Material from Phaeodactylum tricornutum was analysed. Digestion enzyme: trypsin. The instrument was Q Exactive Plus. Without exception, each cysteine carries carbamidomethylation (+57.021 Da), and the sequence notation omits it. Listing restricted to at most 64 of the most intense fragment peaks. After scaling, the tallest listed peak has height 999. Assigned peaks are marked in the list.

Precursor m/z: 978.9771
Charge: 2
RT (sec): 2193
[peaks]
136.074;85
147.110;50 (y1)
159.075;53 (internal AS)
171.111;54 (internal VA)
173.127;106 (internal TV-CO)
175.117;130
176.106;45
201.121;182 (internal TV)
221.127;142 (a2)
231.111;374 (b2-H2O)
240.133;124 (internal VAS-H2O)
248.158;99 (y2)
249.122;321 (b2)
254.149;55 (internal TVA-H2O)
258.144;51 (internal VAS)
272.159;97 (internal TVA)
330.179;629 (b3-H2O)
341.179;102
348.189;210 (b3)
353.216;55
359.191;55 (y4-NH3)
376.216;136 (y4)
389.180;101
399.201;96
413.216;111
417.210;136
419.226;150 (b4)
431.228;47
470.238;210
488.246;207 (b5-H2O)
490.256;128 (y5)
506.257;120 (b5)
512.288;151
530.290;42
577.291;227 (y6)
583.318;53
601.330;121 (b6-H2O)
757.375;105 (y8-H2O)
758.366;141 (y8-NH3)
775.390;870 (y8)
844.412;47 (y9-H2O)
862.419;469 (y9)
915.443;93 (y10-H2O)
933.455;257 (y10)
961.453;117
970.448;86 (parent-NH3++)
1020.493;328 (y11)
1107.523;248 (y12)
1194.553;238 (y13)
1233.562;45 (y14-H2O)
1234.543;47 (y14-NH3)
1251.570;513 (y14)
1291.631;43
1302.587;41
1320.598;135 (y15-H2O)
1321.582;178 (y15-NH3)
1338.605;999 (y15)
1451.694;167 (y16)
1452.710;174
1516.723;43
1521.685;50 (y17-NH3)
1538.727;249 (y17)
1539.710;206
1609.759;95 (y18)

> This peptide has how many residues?
It has 21 residues.

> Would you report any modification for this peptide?
No reportable modification.

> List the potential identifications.
* FTVASISGSSSASPTSNGATK, probability 99%

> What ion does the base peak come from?
The ion at m/z 1338.605 is y15, corresponding to the last 15 residues (SGSSSASPTSNGATK), charge 1+.

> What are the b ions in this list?
b2, b3, b4 and b5.

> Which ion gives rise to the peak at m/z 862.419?
m/z 862.419 is labelled y9, which refers to the last 9 residues (SPTSNGATK), charge 1+.

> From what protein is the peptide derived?
Uncharacterized protein (PTTT1_LOCUS15895, A0A8J9S2X2), residues 3 to 23.